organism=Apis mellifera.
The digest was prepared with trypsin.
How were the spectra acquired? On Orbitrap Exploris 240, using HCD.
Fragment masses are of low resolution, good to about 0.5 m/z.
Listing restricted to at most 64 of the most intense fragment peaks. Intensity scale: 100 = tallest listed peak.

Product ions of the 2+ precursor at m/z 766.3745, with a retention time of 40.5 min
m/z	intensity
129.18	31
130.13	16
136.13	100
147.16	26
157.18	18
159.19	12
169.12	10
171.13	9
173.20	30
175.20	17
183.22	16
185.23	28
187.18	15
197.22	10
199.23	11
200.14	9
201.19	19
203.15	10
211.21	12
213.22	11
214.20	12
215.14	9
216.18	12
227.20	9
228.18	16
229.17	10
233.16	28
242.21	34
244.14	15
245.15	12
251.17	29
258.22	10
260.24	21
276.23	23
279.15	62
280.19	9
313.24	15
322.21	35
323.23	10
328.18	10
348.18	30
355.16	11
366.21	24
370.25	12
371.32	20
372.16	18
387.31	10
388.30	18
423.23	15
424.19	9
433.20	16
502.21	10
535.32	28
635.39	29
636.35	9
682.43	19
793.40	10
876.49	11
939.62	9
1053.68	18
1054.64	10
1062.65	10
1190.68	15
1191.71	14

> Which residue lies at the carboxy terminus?
Lysine, symbol K.

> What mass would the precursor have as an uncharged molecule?
Multiplying (m/z − 1.00728) by 2 gives a neutral mass of 1530.734 Da.

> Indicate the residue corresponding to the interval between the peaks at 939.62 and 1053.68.
Difference 114.06, in line with asparagine (N) (residue mass 114.04).

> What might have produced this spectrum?
YDSLNEQFFQLK
Confidence: 99%

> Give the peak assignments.
m/z 147.16: y1
m/z 260.24: y2
m/z 388.30: y3
m/z 535.32: y4
m/z 682.43: y5
m/z 939.62: y7
m/z 1053.68: y8
m/z 279.15: b2
m/z 366.21: b3
m/z 129.18: y1-18
m/z 242.21: y2-18
m/z 370.25: y3-18
m/z 348.18: b3-18
m/z 251.17: a2
m/z 1054.64: y8 M+1

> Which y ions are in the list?
y1, y2, y3, y4, y5, y7 and y8.

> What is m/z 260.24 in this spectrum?
The peak at m/z 260.24 belongs to y2, i.e. the last 2 residues (LK), charge 1+.

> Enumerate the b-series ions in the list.
b2 and b3.

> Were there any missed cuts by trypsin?
None present.